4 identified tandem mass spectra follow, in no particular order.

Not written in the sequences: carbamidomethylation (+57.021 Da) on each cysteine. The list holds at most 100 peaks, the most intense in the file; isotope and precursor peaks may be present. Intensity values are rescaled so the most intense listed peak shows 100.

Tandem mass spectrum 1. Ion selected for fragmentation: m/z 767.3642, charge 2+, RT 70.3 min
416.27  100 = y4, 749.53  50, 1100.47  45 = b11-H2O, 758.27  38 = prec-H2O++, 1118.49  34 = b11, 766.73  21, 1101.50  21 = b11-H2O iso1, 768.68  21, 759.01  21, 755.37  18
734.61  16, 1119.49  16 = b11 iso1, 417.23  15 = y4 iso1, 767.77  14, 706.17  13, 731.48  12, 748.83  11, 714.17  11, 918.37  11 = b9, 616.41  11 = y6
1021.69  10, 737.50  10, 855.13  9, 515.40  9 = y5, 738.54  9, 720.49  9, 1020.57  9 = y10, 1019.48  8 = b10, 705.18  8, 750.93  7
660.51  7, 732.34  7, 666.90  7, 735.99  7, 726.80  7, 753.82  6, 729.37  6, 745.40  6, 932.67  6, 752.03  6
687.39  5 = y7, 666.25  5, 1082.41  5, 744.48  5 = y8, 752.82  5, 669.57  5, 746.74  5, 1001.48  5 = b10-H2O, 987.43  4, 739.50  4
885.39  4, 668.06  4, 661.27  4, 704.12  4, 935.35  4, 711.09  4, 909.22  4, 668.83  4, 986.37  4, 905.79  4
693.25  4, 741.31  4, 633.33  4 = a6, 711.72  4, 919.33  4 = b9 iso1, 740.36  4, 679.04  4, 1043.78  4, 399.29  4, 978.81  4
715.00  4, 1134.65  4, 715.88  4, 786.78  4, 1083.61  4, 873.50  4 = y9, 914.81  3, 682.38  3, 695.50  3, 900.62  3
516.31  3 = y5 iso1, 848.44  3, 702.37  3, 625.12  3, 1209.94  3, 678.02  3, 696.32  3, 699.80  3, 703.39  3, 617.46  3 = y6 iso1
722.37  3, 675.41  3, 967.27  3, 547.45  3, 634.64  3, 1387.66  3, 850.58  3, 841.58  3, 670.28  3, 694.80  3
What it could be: {"DVADIM[+15.9949]EGATVPGSR": "near certain, 99%"}
Monoisotopic mass: 1532.7141 Da; Observed mass: 1532.714 Da; Stretches of unproven order: D1-I5, P12-R15

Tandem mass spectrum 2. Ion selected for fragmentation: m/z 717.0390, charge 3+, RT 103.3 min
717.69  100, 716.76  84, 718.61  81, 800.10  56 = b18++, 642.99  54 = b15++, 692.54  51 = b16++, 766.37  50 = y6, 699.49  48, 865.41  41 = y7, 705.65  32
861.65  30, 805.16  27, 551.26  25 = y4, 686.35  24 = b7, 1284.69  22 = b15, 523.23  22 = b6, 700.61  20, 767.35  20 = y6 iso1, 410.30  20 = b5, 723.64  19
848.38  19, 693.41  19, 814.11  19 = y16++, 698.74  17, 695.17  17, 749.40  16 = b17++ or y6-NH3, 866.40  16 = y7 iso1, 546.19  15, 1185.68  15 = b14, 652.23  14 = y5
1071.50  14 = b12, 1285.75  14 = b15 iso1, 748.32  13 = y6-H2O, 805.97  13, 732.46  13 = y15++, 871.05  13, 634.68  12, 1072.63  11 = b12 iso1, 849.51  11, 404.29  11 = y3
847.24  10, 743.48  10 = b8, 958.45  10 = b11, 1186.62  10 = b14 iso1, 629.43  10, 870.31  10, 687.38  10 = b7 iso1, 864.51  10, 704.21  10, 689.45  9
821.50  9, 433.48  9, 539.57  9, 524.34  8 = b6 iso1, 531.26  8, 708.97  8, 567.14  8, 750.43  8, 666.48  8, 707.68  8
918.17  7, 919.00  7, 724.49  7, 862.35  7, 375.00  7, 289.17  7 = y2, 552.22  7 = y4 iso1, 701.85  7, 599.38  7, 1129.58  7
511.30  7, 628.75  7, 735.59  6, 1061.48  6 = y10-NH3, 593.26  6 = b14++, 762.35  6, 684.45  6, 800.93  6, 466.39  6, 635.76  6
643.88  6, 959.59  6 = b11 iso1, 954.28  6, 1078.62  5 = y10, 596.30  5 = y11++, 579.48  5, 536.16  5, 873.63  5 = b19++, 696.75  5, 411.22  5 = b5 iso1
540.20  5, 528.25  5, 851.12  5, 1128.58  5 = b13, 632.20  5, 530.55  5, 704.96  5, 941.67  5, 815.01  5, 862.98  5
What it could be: {"GPAALLYGGSAIGGVVNTFDNR": "near certain, 99%"}
Monoisotopic mass: 2148.0964 Da; Observed mass: 2148.095 Da; Stretches of unproven order: G1-L5, G9-A11, N21-R22

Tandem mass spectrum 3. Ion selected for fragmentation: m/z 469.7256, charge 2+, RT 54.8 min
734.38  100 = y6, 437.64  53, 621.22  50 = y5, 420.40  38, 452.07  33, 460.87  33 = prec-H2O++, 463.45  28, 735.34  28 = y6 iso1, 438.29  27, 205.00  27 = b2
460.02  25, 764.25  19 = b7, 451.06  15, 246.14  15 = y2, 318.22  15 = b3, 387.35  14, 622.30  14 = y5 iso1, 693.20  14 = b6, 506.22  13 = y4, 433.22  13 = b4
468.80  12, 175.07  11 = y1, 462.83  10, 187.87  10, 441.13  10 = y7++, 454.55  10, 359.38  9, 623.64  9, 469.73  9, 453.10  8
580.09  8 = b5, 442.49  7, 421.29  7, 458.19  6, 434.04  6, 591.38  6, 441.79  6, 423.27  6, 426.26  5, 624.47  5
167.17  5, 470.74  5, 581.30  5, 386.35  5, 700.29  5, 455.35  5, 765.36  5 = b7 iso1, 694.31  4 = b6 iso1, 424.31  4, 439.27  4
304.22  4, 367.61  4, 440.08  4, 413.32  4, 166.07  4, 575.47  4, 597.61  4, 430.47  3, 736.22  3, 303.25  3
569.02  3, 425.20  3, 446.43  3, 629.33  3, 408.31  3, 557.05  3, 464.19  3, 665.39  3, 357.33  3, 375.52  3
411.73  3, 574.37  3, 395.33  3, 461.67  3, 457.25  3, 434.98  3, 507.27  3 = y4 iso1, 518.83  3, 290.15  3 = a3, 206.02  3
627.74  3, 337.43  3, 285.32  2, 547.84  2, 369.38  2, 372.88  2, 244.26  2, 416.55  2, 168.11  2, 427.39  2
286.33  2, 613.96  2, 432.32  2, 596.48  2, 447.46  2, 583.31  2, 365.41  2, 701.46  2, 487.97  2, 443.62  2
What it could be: {"GM[+15.9949]LDM[+15.9949]IAR": "near certain, 99%"}
Monoisotopic mass: 937.4361 Da; Observed mass: 937.437 Da; Stretches of unproven order: none

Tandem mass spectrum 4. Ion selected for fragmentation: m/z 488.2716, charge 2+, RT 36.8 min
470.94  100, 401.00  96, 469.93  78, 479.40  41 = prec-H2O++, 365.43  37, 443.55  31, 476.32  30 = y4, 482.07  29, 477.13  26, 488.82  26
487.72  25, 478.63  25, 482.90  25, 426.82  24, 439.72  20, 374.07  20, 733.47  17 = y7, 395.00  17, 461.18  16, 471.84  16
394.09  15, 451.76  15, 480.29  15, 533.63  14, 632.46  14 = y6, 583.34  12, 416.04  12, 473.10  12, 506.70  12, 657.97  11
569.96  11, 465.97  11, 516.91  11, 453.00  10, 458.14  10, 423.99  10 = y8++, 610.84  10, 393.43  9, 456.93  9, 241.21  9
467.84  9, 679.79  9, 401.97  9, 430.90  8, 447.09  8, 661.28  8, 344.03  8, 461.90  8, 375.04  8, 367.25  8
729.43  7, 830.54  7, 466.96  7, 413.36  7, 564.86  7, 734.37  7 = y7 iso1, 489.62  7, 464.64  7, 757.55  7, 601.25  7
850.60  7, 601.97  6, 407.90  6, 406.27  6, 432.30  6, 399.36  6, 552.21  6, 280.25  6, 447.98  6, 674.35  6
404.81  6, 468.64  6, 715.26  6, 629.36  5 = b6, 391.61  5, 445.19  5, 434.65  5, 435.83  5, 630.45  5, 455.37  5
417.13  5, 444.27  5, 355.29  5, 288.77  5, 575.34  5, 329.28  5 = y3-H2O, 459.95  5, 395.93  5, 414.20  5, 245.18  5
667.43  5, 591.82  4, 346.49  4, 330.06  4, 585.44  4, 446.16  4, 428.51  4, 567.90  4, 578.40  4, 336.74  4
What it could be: {"ELTVGETVK": "very likely, 85%"}
Monoisotopic mass: 974.5284 Da; Observed mass: 974.529 Da; Stretches of unproven order: V4-G5, T7-K9

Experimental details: The protease used was trypsin. Fragmentation by CID; spectra measured on LTQ Orbitrap Velos. The fragment scans are low resolution (about ±0.5 m/z).